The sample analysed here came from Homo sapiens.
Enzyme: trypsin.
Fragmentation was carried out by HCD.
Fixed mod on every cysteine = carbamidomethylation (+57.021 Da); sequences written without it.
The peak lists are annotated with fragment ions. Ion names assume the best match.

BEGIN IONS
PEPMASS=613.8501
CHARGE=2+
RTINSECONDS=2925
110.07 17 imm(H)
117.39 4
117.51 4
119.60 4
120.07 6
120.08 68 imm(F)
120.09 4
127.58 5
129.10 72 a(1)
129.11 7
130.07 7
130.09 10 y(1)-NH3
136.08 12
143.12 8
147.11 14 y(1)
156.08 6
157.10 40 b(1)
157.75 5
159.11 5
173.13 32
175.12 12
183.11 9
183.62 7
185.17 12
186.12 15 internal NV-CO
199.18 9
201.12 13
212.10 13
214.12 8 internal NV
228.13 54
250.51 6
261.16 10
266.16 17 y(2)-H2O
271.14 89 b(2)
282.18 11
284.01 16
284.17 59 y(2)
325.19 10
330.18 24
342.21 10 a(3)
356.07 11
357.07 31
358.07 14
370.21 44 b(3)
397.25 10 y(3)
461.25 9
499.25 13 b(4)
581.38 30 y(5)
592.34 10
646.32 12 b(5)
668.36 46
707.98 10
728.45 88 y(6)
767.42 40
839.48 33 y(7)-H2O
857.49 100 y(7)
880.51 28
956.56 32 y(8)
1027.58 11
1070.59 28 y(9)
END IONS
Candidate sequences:
  [Carbamyl]-LNVEFALIHK (almost certain, 99%)
Modifications: carbamylation on the N-terminus; Mass error: +3.0 ppm; Matched intensity: 61%; Bond coverage: 8 of 9; Residues the ladder does not order: A6-L7